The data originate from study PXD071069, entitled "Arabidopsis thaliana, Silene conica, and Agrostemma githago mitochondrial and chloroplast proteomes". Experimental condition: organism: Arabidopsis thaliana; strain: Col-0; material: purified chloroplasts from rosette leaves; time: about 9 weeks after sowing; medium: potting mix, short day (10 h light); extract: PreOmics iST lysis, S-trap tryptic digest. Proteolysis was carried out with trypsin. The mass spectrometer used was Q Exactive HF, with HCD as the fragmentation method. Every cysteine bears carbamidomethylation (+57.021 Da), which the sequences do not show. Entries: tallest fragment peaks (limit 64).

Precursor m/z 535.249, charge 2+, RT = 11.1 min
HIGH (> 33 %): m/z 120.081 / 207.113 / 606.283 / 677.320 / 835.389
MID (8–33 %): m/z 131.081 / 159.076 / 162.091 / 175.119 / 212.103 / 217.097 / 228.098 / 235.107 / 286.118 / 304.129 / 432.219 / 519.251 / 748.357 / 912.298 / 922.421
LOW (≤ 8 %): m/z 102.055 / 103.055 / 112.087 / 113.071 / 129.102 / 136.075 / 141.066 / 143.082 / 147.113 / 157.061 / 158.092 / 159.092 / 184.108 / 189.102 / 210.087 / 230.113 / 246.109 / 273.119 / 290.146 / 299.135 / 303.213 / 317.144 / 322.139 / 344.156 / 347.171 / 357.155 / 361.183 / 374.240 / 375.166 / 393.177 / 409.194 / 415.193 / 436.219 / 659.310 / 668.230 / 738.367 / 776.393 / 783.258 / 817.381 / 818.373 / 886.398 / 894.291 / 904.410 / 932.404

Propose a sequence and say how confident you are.
1. FSSAASSAADR (99%)

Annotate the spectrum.
R-NH3 immonium (112.087), F immonium (120.081), internal SA-CO (131.081), internal SA-H2O (141.066), internal AA (143.082), y1-NH3 (158.092), internal SA (159.076), y1 (175.119), a2 (207.113), internal SAA-H2O (212.103), b2-H2O (217.097), internal SSA-H2O (228.098), internal SAA (230.113), b2 (235.107), internal SSA (246.109), y2-NH3 (273.119), y2 (290.146), b3-H2O (304.129), internal SSAA (317.144), b3 (322.139), y3-NH3 (344.156), y3 (361.183), b4-H2O (375.166), b4 (393.177), y9-H2O 2+ (409.194), y4-NH3 (415.193), y4 (432.219), y5 (519.251), y6 (606.283), y7-H2O (659.310), y7 (677.320), y8 (748.357), y9-H2O (817.381), y9 (835.389), y10-H2O (904.410), y10 (922.421)